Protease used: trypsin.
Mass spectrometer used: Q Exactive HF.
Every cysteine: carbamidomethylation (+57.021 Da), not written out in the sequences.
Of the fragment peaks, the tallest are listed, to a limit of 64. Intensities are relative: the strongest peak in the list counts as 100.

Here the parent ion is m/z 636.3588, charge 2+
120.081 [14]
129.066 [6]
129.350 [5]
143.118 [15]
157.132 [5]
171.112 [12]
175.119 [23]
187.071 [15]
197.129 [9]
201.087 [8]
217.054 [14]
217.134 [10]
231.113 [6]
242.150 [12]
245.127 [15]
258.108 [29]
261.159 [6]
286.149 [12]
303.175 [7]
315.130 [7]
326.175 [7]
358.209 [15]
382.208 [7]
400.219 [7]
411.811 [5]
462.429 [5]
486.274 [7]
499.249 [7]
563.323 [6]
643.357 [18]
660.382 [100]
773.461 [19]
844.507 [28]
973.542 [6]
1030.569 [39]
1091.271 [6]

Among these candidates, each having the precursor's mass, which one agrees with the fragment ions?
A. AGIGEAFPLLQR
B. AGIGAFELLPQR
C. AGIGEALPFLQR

C; AGIGEALPFLQR. Count the b and y ions that match: 9 for A, 6 for B and 11 for C.

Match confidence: secure
Fragment matches: y(1) (175.12), y(2) (303.18), y(4) (563.32), y(5) (660.38), y(6) (773.46), y(7) (844.51), y(8) (973.54), y(9) (1030.57), b(2) (129.07), b(3) (242.15), b(6) (499.25), y(2)-NH3 (286.15), y(5)-NH3 (643.36), internal GI-CO (143.12), internal GI (171.11), internal GE (187.07), internal EA (201.09), internal PF-CO (217.13), internal PF (245.13), internal GEA (258.11), internal FL (261.16), internal LPF (358.21), internal PFLQ (486.27), Imm-F (120.08)